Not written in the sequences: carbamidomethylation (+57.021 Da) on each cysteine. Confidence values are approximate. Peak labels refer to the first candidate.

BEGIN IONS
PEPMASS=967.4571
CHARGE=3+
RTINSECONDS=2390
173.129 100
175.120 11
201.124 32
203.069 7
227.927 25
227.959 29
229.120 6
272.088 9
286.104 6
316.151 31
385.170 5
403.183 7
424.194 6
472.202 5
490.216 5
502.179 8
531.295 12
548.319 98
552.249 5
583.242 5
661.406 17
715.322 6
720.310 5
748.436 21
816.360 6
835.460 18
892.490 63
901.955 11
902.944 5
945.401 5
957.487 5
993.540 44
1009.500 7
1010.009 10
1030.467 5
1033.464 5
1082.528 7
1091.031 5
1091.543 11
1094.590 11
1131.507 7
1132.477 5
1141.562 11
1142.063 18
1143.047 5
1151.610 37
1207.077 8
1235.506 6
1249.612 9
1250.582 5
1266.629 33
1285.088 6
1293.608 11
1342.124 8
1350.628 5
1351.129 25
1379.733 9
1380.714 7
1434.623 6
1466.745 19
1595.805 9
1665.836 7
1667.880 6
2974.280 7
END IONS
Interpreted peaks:
173.129: a2
175.120: y1
201.124: b2
203.069: int DS
229.120: int LD
316.151: b3
385.170: b4-H2O
403.183: b4
424.194: int SQHA
472.202: b5-H2O
490.216: b5
531.295: y4-NH3
548.319: y4
661.406: y5
720.310: b7
748.436: y6
835.460: y7
892.490: y8
901.955: y17 2+
945.401: b18-H2O 2+
957.487: y18-NH3 2+
993.540: y9
1009.500: y19 2+
1010.009: y19 2+ isotope
1033.464: b20 2+
1082.528: y20-NH3 2+
1091.031: y20 2+
1094.590: y10
1141.562: y21 2+
1142.063: y21 2+ isotope
1151.610: y11
1235.506: b11
1249.612: y23 2+
1266.629: y12
1342.124: y25-NH3 2+
1350.628: y25 2+
1379.733: y13
1434.623: b13
1466.745: y14
1665.836: y16
Peptide call: SLDSSETYSQHAQSLDGTTGSSIPLYR
Confidence: confident, 99%
PTMs: none
Formula: C122H190N34O48
Monoisotopic mass: 2899.3472 Da
Share of listed intensity explained: 77%
Cleavages seen: 21 of 26
Source protein: Sorbin and SH3 domain-containing protein 2 isoform X1 (Sorbs2, A0AAX6TIJ3)
Protein positions: 491-517
Taxon: Heterocephalus glaber
Neutral mass: 2899.349 Da
Residues the ladder does not order: S1-L2, S9-Q10, A12-Q13, P24-Y26

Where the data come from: Species in the dataset: Mus musculus and Heterocephalus glaber. Sample conditions: extract: in-gel tryptic digest. Proteolysis was carried out with trypsin. MS/MS on Orbitrap Exploris 480, fragmentation by HCD.